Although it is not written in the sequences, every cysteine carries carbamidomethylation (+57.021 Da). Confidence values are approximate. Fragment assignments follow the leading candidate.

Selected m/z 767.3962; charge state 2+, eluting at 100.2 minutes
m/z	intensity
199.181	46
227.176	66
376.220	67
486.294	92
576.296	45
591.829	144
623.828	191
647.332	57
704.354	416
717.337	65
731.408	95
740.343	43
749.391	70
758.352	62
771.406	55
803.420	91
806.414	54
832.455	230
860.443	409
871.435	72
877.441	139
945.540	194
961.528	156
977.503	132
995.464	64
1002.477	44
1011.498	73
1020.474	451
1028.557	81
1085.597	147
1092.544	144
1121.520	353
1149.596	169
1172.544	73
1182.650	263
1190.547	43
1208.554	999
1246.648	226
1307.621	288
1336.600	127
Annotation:
576.30	y(6)
647.33	y(7)
704.35	y(8)
803.42	y(9)
860.44	y(10)
1020.47	y(11)
1121.52	y(12)
1208.55	y(13)
1307.62	y(14)
227.18	b(2)
1190.55	y(13)-H2O
199.18	a(2)
Best candidate: LLVSTCGVGAMAAGAR (confident, 99%)
Modified residues: only the fixed ones; Share of listed intensity explained: 50%; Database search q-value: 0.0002; From protein: WD domain, G-beta repeat-containing protein (BN1205_095510, A0A125YVF2); Residues: 1050-1065; Observed mass: 1532.778 Da
Probable second peptide in the scan: WTPGM[Oxidation]LTNQITQK, 2+, precursor 767.40. Ions: y(3) 376.22, y(6) 731.41, y(7) 832.46, y(8) 945.54, y(10) 1149.60, y(11) 1246.65

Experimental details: The study covers Homo sapiens and Toxoplasma gondii RH. The sample: strain: RH AP2XII-1 mAID / AP2XI-2 mAID; material: infected human foreskin fibroblast cells; genotype: AP2XII-1 and AP2XI-2 conditional double knockdown (auxin-inducible degron); treatment: indole-3-acetic acid (AP2 depletion); time: 48 h; medium: DMEM with 10% fetal bovine serum. The protease here was trypsin. Recorded on Q Exactive HF.